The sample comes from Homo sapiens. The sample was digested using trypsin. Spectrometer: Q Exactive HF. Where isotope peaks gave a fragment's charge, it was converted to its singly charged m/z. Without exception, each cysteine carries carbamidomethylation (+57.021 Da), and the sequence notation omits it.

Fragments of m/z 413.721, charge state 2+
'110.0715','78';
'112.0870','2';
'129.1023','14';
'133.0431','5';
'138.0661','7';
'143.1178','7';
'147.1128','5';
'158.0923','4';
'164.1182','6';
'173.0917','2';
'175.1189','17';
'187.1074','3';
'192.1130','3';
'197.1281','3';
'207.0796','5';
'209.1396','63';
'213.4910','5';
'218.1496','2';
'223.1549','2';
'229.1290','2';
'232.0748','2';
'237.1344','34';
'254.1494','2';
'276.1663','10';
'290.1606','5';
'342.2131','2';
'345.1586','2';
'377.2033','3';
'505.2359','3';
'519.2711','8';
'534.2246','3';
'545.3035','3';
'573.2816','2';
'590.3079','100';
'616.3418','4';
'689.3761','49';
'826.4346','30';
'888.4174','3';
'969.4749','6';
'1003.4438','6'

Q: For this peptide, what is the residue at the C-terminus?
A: Arginine, R.

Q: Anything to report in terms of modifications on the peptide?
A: Nope.

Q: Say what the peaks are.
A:
110.0715 imm. H
112.0870 imm. R-NH3
133.0431 imm. C(cam)
158.0923 y1-NH3
175.1189 y1
209.1396 a2
229.1290 y2-NH3
232.0748 internal AC
237.1344 b2
290.1606 b3-H2O
342.2131 y3-NH3
345.1586 internal ACL
519.2711 y4
573.2816 y5-NH3
590.3079 y5
689.3761 y6
826.4346 prec

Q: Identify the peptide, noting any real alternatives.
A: HVACLAR [0.98]

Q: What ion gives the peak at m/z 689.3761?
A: m/z 689.3761 is labelled y6, which refers to the last 6 residues (VACLAR), charge 1+.